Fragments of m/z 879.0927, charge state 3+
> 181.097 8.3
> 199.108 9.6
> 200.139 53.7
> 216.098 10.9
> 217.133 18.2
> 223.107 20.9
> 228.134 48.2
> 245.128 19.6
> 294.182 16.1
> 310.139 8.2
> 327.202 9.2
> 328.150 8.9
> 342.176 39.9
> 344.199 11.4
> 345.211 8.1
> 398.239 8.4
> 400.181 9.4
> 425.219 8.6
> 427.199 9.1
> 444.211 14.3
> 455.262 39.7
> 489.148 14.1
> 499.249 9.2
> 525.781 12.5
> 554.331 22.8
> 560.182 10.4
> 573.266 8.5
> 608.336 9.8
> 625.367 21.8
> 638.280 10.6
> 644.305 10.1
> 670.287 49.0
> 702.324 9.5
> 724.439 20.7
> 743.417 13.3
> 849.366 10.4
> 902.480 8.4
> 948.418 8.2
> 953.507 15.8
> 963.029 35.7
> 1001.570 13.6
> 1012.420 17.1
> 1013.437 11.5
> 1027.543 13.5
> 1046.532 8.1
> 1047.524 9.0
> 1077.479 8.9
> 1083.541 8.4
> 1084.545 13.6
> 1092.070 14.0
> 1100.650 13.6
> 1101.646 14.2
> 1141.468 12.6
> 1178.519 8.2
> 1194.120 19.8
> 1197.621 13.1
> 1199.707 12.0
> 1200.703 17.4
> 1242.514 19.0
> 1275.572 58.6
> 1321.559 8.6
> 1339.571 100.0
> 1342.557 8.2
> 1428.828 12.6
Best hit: NINIVAVNDPFVPTEYM[Oxidation]NYMFK (prob. 99%)
PTMs: oxidation on M17
Bonds covered: 16 of 21
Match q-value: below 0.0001
Organism: Ectocarpus siliculosus
Observed mass: 2634.256 Da
Peaks accounted for: int PT-H2O 181.097 | int PT 199.108 | a2+ 200.139 | int PF-CO 217.133 | b2+ 228.134 | int PF 245.128 | y2+ 294.182 | int PTE-H2O 310.139 | int NIV 327.202 | int PTE 328.150 | b3+ 342.176 | int PFV 344.199 | int NIVA 398.239 | int AVND 400.181 | y3+ 425.219 | b4+ 455.262 | b5+ 554.331 | b6-NH3+ 608.336 | b6+ 625.367 | y10++ 670.287 | y5+ 702.324 | b7+ 724.439 | y6+ 849.366 | b9+ 953.507 | y7+ 1012.420 | y8+ 1141.468 | y9-CH4SO+ 1178.519 | b11+ 1197.621 | y9+ 1242.514 | y10-CH4SO+ 1275.572 | y10-H2O+ 1321.559 | y10+ 1339.571

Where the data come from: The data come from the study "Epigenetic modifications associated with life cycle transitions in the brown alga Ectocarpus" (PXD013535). Organism of origin: Ectocarpus siliculosus. The sample: strain: Ec32; material: histones from isolated nuclei; extract: acid-extracted histones, SDS-PAGE gel band, protease digest. Digestion: trypsin. How were the spectra acquired? On Q Exactive HF-X, using HCD.